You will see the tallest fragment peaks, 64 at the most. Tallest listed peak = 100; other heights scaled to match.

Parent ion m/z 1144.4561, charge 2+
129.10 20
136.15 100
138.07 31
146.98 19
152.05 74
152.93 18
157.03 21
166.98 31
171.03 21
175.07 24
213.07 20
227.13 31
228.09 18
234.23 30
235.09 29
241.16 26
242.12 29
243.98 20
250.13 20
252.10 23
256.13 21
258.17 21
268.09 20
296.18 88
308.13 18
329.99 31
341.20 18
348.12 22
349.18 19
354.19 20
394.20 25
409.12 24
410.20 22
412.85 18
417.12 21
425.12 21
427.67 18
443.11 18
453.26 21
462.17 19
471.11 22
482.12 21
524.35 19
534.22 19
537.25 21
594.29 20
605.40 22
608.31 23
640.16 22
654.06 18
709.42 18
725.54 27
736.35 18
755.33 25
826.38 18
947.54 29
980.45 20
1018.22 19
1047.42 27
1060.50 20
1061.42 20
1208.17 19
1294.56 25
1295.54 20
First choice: S(ph)PELQEDDPHSFAFGSDDSK [99%]
Modifications: phosphorylation on S1 | Theoretical neutral mass: 2286.8954 Da | Error: +1.0 ppm | Intensity explained: 25% | Bonds covered: 8 of 19 | From protein: Ubiquitin carboxyl-terminal hydrolase 29 (Usp29, Q9ES63) | Residues: 734-753 | Taxon: Mus musculus | Observed mass: 2286.898 Da | Residues whose order the peaks leave open: S1-E3, L4-D8, P9-H10, S11-F12, G15-D17, S19-K20
Assignments:
129.10 20 y1-H2O
136.15 100 ?
138.07 31 ?
146.98 19 ?
152.05 74 ?
152.93 18 ?
157.03 21 ?
166.98 31 b2-H3PO4
171.03 21 ?
175.07 24 ?
213.07 20 ?
227.13 31 ?
228.09 18 ?
234.23 30 y2
235.09 29 ?
241.16 26 ?
242.12 29 ?
243.98 20 ?
250.13 20 ?
252.10 23 ?
256.13 21 ?
258.17 21 ?
268.09 20 ?
296.18 88 b3-H3PO4
308.13 18 ?
329.99 31 ?
341.20 18 ?
348.12 22 ?
349.18 19 y3
354.19 20 ?
394.20 25 b3
409.12 24 ?
410.20 22 ?
412.85 18 ?
417.12 21 ?
425.12 21 ?
427.67 18 ?
443.11 18 ?
453.26 21 ?
462.17 19 ?
471.11 22 ?
482.12 21 ?
524.35 19 ?
534.22 19 y5-NH3
537.25 21 b5-H3PO4
594.29 20 ?
605.40 22 ?
608.31 23 y6
640.16 22 ?
654.06 18 ?
709.42 18 ?
725.54 27 ?
736.35 18 a6
755.33 25 y7
826.38 18 y8
947.54 29 ?
980.45 20 ?
1018.22 19 ?
1047.42 27 ?
1060.50 20 y10
1061.42 20 ?
1208.17 19 ?
1294.56 25 y12
1295.54 20 y12 isotope

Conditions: The specimen is from Mus musculus. Data were collected on Orbitrap Fusion Lumos. Fragment tolerance: 0.5 m/z.